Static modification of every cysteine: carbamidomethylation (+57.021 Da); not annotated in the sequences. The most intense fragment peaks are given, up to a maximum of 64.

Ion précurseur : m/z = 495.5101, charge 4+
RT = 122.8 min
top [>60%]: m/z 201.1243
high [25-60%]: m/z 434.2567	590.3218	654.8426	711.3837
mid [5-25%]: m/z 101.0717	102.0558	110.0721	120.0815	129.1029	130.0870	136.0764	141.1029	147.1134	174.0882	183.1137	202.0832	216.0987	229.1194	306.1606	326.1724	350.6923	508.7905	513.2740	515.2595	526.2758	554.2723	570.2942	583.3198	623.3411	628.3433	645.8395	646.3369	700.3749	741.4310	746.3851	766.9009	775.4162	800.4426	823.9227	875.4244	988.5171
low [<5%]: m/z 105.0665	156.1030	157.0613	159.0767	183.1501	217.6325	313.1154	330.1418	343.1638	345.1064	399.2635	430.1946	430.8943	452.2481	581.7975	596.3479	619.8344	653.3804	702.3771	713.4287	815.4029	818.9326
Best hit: DLNSQLEYLRTPDMRK
Probability correct: 99%
Monoisotopic mass: 1977.9942 Da | Precursor error: +8.6 ppm | Bond coverage: 11 of 15 | Protein: Structural maintenance of chromosomes flexible hinge domain-containing protein 1 (SMCHD1, A6NHR9) | Residues: 1925-1940 | Protein's organism: Homo sapiens
Fragment ions: [(147.1134, "y1"), (434.2567, "y3"), (217.6325, "y3++"), (646.3369, "y5"), (452.2481, "y7++"), (508.7905, "y8++"), (590.3218, "y9++"), (654.8426, "y10++"), (711.3837, "y11++"), (775.4162, "y12++"), (818.9326, "y13++"), (229.1194, "b2"), (343.1638, "b3"), (430.1946, "b4"), (129.1029, "y1-H2O"), (130.0870, "y1-NH3"), (645.8395, "y10-H2O++"), (702.3771, "y11-H2O++"), (766.9009, "y12-NH3++"), (201.1243, "a2"), (174.0882, "int(NS-CO)"), (202.0832, "int(NS)"), (216.0987, "int(SQ)"), (330.1418, "int(NSQ)"), (101.0717, "imm Q"), (102.0558, "imm E"), (136.0764, "imm Y")]

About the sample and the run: Sample species: Homo sapiens. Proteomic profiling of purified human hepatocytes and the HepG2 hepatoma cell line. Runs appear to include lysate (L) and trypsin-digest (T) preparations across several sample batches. Recorded for this sample: method: Q Exactive, LC-MS/MS. Digestion of the proteins employed trypsin. The fragments were produced by HCD.